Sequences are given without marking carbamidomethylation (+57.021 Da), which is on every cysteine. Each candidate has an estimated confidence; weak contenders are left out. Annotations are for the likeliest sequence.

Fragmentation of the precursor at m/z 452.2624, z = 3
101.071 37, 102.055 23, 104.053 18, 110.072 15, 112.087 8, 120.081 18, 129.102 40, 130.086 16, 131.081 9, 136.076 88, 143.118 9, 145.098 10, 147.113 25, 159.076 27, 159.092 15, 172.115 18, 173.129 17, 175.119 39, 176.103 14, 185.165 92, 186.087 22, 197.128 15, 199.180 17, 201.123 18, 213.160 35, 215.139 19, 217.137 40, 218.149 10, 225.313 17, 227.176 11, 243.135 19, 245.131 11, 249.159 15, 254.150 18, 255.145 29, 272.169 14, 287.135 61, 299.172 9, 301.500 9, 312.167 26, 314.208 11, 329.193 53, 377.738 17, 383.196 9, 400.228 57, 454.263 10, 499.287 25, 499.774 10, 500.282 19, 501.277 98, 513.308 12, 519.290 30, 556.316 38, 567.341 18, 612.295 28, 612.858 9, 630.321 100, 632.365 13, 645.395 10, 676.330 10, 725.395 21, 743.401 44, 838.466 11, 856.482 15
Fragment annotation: 175.119: y(1); 272.169: y(2); 329.193: y(3); 400.228: y(4); 501.277: y(5); 630.321: y(6); 743.401: y(7); 856.482: y(8); 213.160: b(2); 314.208: b(3); 499.287: b(5); 255.145: y(2)-NH3; 312.167: y(3)-NH3; 725.395: y(7)-H2O; 838.466: y(8)-H2O; 185.165: a(2); 131.081: int TG-CO; 159.076: int TG; 173.129: int VT-CO; 186.087: int GQ; 199.180: int IL-CO; 201.123: int VT; 215.139: int LE-CO; 227.176: int IL; 243.135: int LE; 287.135: int TGQ; 299.172: int GQI; 101.071: Imm-Q; 102.055: Imm-E; 112.087: Imm-R-NH3
Peptide candidates:
  LVTGQILETAGPR, probability 99%
Modifications: none; Molecular formula: C59H103N17O19; Calculated monoisotopic mass: 1353.7616 Da; Bond coverage: 10 of 12; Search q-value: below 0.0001; Source protein: Polyprenyl synthetase family protein (OGH68_21310, A0ABY6IDF1); Residues: 151-163; Species: Streptomyces peucetius; Neutral mass: 1353.765 Da; Order not shown by the fragments: L1-V2, G4-Q5

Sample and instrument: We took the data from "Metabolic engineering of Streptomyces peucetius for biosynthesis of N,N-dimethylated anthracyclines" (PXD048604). Derived from Streptomyces peucetius subsp. caesius. Proteins were proteolysed with trypsin. The instrument in this experiment was Q Exactive HF; ions were fragmented by HCD.